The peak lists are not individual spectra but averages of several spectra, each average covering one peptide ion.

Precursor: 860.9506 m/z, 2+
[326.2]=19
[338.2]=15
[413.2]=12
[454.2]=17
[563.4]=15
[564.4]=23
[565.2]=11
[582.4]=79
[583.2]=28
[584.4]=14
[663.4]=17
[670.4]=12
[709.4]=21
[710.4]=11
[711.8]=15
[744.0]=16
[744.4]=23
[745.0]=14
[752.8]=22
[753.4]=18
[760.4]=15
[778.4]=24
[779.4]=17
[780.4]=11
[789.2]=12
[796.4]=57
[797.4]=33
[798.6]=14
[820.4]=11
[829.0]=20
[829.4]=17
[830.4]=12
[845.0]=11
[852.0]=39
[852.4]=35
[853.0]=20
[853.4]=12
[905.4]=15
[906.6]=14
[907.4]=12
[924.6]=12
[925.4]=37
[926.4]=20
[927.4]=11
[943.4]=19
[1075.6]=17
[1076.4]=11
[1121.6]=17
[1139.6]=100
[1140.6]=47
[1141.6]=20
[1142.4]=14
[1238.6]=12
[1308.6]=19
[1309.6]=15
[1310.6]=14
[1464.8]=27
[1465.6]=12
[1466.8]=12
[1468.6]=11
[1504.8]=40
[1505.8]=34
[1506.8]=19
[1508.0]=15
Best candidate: GAKPEVPVM(+15.99)PQGTPVPT
P(correct): 99%
Mods: oxidation on M9
Formula: C76H125N19O24S
Cleavages seen: 7 of 16
Fragment matches:
* 326.2 = a4+
* 413.2 = y4+
* 582.4 = b6+
* 760.4 = b8-H2O+
* 778.4 = b8+
* 796.4 = y8+
* 797.4 = y8+ M+1
* 852.0 = precursor-H2O++
* 925.4 = b9+
* 943.4 = y9+
* 1139.6 = y11+
* 1140.6 = y11+ M+1
* 1238.6 = y12+
* 1308.6 = b13+
* 1309.6 = b13+ M+1
* 1464.8 = y14+
* 1504.8 = b15+
* 1505.8 = b15+ M+1

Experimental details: This sample is of Danio rerio origin. Fragmented using CID. Fragment tolerance: 0.5 m/z.